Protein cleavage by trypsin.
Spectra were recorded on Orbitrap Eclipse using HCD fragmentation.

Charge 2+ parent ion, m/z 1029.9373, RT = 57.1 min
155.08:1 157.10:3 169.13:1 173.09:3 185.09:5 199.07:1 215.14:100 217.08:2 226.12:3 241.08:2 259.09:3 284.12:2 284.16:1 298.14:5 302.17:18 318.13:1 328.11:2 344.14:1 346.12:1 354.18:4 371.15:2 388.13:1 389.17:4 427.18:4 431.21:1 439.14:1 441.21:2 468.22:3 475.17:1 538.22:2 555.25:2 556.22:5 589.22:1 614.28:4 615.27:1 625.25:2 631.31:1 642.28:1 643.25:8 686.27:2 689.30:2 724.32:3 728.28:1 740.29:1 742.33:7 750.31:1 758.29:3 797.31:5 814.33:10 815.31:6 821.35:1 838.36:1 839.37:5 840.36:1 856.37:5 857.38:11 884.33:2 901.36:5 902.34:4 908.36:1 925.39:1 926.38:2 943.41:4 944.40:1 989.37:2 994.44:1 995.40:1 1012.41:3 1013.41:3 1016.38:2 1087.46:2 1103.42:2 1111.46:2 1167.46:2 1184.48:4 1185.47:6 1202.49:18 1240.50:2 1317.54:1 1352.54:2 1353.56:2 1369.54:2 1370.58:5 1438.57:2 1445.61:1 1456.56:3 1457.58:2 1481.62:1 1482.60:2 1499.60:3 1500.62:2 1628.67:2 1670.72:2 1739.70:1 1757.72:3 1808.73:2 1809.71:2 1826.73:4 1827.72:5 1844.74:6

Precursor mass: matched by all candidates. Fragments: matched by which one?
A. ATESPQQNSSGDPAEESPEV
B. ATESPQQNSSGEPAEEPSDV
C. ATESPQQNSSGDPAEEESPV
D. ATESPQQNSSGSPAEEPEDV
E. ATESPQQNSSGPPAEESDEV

C fits best. Matching the b and y ions to the spectrum gives 18 for A, 12 for B, 20 for C, 12 for D and 11 for E.

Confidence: high, 99%
Fragment annotation: b2-H2O at 155.08 | SP-CO internal at 157.10 | b2 at 173.09 | SP internal at 185.09 | ES-H2O internal at 199.07 | y2 at 215.14 | ES internal at 217.08 | PQ internal at 226.12 | EE-H2O internal at 241.08 | EE internal at 259.09 | b3-H2O at 284.12 | y3-H2O at 284.16 | PAE internal at 298.14 | y3 at 302.17 | TES internal at 318.13 | EES-H2O internal at 328.11 | EES internal at 346.12 | PQQ internal at 354.18 | b4-H2O at 371.15 | EEE internal at 388.13 | b4 at 389.17 | PAEE internal at 427.18 | y4 at 431.21 | SPQQ internal at 441.21 | PQQN internal at 468.22 | EEES internal at 475.17 | PQQNS internal at 555.25 | PAEEE internal at 556.22 | b6 at 614.28 | PQQNSS internal at 642.28 | PAEEES internal at 643.25 | y6 at 689.30 | b7-H2O at 724.32 | b7 at 742.33 | b8-H2O at 838.36 | b8 at 856.37 | y8 at 857.38 | b9-H2O at 925.39 | b9-NH3 at 926.38 | b9 at 943.41 | b10-NH3 at 1013.41 | b11 at 1087.46 | b12-H2O at 1184.48 | b12-NH3 at 1185.47 | b12 at 1202.49 | y13 at 1317.54 | b14-NH3 at 1353.56 | b14 at 1370.58 | y14 at 1445.61 | b15-H2O at 1481.62 | b15-NH3 at 1482.60 | b16 at 1628.67 | y16 at 1670.72 | b17-H2O at 1739.70 | b17 at 1757.72 | b18-H2O at 1826.73 | b18-NH3 at 1827.72 | b18 at 1844.74